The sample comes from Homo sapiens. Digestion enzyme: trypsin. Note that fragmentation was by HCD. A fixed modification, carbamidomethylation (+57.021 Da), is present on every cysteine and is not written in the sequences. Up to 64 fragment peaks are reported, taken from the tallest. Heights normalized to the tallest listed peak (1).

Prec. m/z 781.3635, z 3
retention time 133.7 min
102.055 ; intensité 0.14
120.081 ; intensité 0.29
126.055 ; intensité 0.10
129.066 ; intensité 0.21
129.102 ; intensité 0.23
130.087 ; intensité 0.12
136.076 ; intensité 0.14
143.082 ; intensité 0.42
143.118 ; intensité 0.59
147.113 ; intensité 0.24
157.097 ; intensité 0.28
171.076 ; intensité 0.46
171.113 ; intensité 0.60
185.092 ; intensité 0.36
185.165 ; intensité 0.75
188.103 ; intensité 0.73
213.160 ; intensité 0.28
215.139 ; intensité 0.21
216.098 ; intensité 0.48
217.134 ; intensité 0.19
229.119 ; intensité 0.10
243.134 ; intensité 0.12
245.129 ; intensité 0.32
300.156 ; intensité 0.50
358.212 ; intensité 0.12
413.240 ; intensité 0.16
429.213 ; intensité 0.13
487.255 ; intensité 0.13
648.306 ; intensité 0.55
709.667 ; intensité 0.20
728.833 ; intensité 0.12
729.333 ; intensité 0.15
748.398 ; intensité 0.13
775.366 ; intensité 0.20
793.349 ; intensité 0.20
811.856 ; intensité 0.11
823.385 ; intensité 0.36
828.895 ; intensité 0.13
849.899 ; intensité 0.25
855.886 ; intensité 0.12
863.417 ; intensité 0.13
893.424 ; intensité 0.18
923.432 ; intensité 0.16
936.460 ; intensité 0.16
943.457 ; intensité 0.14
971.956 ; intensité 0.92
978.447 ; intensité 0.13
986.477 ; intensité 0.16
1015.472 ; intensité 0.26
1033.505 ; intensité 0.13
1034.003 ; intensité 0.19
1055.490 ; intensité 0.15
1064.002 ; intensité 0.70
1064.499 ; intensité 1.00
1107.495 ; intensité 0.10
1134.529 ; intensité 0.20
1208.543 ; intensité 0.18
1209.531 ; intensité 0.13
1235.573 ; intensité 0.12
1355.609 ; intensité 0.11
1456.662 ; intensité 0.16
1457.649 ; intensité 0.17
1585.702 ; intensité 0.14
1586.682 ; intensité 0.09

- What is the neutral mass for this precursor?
  2341.069 Da, i.e. (m/z − 1.00728) × 3.

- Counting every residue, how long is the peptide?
  Its length is 21 residues.

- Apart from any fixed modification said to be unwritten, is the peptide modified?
  No reportable modification.

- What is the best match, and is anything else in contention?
  1. NTPSPFIETFTEDDEASRASK | firm, 99%

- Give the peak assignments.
  102.055 (immonium E), 120.081 (immonium F), 129.102 (y1-H2O), 130.087 (y1-NH3), 147.113 (y1), 188.103 (a2), 216.098 (b2), 358.212 (int(PFI)), 429.213 (int(PSPF)), 487.255 (int(PFIE)), 709.667 (y19 3+), 728.833 (y13 2+), 729.333 (y13 2+ isotope), 748.398 (y7), 775.366 (parent-H2O 3+), 793.349 (y14 2+), 849.899 (y15 2+), 863.417 (y8), 923.432 (y16 2+), 971.956 (y17 2+), 978.447 (y9), 1015.472 (y18 2+), 1055.490 (y19-NH3 2+), 1064.002 (y19 2+), 1064.499 (y19 2+ isotope), 1107.495 (y10), 1208.543 (y11), 1355.609 (y12), 1456.662 (y13), 1585.702 (y14)